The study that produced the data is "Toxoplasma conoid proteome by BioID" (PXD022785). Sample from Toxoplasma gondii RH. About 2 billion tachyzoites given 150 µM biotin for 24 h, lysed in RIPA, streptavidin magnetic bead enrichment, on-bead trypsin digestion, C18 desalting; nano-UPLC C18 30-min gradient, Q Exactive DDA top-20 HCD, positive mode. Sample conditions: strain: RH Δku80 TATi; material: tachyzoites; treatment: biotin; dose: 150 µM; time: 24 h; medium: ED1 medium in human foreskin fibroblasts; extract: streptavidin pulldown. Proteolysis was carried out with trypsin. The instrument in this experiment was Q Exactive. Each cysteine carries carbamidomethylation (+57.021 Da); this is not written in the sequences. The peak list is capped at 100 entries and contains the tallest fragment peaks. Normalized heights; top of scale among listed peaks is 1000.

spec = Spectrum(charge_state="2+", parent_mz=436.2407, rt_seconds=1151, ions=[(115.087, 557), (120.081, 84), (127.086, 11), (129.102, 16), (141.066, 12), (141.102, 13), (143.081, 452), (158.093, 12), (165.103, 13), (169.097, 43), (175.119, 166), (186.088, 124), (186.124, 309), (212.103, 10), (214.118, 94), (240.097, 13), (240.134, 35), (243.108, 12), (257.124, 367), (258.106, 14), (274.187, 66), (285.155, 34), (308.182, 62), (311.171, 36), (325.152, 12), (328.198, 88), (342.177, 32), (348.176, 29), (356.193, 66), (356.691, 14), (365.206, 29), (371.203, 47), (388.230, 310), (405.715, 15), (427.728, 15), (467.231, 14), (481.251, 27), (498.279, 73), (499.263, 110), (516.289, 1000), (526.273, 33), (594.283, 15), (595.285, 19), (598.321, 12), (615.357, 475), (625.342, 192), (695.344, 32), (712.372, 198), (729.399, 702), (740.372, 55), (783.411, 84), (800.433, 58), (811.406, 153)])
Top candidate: AANVQNVR (99%)
Modifications: none
Theoretical neutral mass: 870.4672 Da
Mass error: -0.4 ppm
Bonds covered: 7 of 7
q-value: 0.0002
Observed mass: 870.467 Da
Labelled peaks: 115.087 a2, 143.081 b2, 158.093 y1-NH3, 175.119 y1, 186.088 AN internal, 186.124 NV-CO internal, 214.118 NV internal, 240.097 b3-NH3, 243.108 QN internal, 257.124 b3, 274.187 y2, 285.155 ANV internal, 308.182 y5++, 328.198 a4, 342.177 NVQ internal, 356.193 b4, 356.691 y6-NH3++, 365.206 y6++, 371.203 y3-NH3, 388.230 y3, 427.728 precursor-NH3++, 498.279 y4-H2O, 499.263 y4-NH3, 516.289 y4, 615.357 y5, 712.372 y6-NH3, 729.399 y6, 783.411 y7-NH3, 800.433 y7